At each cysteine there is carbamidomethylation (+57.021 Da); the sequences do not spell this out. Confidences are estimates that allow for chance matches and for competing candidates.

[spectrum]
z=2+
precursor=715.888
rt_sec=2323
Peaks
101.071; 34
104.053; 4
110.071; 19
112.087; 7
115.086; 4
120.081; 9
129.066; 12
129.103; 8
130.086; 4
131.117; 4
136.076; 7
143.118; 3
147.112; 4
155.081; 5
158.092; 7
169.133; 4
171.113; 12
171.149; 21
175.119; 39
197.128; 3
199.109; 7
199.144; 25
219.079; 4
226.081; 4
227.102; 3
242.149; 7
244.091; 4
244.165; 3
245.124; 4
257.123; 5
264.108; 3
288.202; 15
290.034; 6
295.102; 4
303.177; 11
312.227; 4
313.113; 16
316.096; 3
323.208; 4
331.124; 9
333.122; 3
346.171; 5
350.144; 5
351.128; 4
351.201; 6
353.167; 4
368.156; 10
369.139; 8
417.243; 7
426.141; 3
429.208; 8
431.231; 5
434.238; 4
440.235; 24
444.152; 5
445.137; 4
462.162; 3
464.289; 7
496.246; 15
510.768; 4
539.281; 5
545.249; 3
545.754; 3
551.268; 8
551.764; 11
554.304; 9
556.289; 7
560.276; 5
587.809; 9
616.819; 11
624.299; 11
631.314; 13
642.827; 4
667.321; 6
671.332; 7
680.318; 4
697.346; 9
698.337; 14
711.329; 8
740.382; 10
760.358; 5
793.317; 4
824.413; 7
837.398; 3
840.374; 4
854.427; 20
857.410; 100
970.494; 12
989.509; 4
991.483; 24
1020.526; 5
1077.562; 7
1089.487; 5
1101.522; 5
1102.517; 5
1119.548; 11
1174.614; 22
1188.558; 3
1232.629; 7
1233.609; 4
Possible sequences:
1) VVIQHNWHELR, 0.99
Calculated monoisotopic mass: 1429.7579 Da; Intensity explained: 36%; Cleavages seen: 9 of 10; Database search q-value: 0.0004; Measured neutral mass: 1429.761 Da
Ion assignments: 101.071: Imm-Q, 110.071: Imm-H, 112.087: Imm-R-17, 158.092: y1-17, 171.149: a2, 175.119: y1, 199.144: b2, 288.202: y2, 312.227: b3, 417.243: y3, 496.246: y7^2+, 551.268: y8-18^2+, 551.764: y8-17^2+, 554.304: y4, 560.276: y8^2+, 616.819: y9^2+, 740.382: y5, 837.398: y6-17, 854.427: y6, 991.483: y7, 1101.522: y8-18, 1102.517: y8-17, 1119.548: y8, 1232.629: y9

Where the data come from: The protein sample was treated with trypsin for digestion. The instrument was Q Exactive HF, and the fragmentation method was HCD.